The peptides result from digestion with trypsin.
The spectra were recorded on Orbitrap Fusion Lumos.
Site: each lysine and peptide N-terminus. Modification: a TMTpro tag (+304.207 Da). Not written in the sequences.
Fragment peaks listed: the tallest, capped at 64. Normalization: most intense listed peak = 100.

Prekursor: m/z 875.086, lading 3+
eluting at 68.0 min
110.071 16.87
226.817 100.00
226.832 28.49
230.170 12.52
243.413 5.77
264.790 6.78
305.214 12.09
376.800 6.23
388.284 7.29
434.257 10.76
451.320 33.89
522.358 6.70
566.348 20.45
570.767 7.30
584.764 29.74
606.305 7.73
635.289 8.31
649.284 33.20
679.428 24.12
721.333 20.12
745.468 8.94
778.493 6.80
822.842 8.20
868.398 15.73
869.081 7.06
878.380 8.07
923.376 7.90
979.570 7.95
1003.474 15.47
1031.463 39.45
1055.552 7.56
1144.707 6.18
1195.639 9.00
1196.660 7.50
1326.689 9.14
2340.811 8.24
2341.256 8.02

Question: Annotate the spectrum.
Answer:
  451.320 y1 +K
  566.348 y2 +D
  679.428 y3 +I
  778.493 y4 +V
  979.570 y6 +SN
  1195.639 y8 +TD
  1326.689 y9 +M
  434.257 b1 +E
  606.305 b3 +GN(deam)
  721.333 b4 +D
  868.398 b5 +F
  1031.463 b6 +Y
  584.764 b7(2+) +H
  649.284 b8(2+) +E
  822.842 b11(2+) +MTD
  923.376 b13(2+) +SN
  869.081 parent-18(3+)
  110.071 imm(H)
  305.214 tag ion

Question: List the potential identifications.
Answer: EGN(deam)DFYHEMTDSNVIDK
P(correct): 95%
Other contenders: none